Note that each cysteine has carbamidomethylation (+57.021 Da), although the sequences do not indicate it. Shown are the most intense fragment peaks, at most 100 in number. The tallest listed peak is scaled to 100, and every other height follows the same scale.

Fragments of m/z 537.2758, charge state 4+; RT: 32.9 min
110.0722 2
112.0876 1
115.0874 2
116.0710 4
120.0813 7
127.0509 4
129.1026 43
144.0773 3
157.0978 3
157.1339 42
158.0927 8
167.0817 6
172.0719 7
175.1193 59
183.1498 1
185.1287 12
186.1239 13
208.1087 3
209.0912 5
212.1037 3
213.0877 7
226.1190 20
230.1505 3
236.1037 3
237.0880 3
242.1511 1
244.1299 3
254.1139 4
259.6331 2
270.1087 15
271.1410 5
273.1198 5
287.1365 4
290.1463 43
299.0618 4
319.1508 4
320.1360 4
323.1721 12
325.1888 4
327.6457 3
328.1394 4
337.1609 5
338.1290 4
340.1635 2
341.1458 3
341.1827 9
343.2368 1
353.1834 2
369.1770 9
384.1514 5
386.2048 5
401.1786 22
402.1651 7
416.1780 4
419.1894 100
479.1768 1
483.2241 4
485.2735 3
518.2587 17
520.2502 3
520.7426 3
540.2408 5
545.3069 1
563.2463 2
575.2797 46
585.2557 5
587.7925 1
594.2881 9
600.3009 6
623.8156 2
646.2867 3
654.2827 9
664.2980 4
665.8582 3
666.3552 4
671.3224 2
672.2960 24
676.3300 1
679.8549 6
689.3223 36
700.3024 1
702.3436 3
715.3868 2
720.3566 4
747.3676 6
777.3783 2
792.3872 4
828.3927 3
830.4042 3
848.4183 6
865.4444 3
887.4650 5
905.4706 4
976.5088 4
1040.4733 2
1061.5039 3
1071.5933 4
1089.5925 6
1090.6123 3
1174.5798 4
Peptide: ALGKDDFTKIPN(deam)GVNGVEDR - 0.99
Modified residues: deamidation on N12 | Calculated mass: 2145.0702 Da | Mass error: +1.8 ppm | Share of listed intensity explained: 74% | Backbone bonds with an ion: 15 of 19 | Source protein: Dihydropyrimidinase (DPYS, Q14117) | Precursor neutral mass: 2145.074 Da | Residues the ladder does not order: A1-L2, K4-D5, P11-G13
Annotated peaks: 112.0876: Imm-R-17 | 120.0813: Imm-F | 129.1026: int. GV-28 | 144.0773: int. NG-28 | 157.0978: int. GV | 157.1339: a2 | 158.0927: y1-17 | 172.0719: int. NG | 175.1193: y1 | 185.1287: b2 | 186.1239: int. GK | 213.0877: int. PN(deam) | 230.1505: int. TK | 242.1511: b3 | 244.1299: int. KD | 259.6331: y4^2+ | 270.1087: int. PN(deam)G | 271.1410: int. GVN | 273.1198: y2-17 | 290.1463: y2 | 343.2368: int. TKI | 369.1770: int. PN(deam)GV | 401.1786: y3-18 | 402.1651: y3-17 | 416.1780: int. GKDD | 419.1894: y3 | 479.1768: int. DDFT | 483.2241: int. PN(deam)GVN | 485.2735: b5 | 518.2587: y4 | 520.2502: y10-18^2+ | 520.7426: y10-17^2+ | 540.2408: int. PN(deam)GVNG | 545.3069: b10^2+ | 575.2797: y5 | 600.3009: b6 | 672.2960: y6-17 | 679.8549: b13^2+ | 689.3223: y6 | 747.3676: b7 | 828.3927: y8-17 | 830.4042: b8-18 | 848.4183: b8 | 976.5088: b9 | 1040.4733: y10-17 | 1071.5933: b10-18 | 1089.5925: b10

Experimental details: The sample was prepared from Homo sapiens. Proteins were proteolysed with trypsin. Spectra were acquired by HCD fragmentation.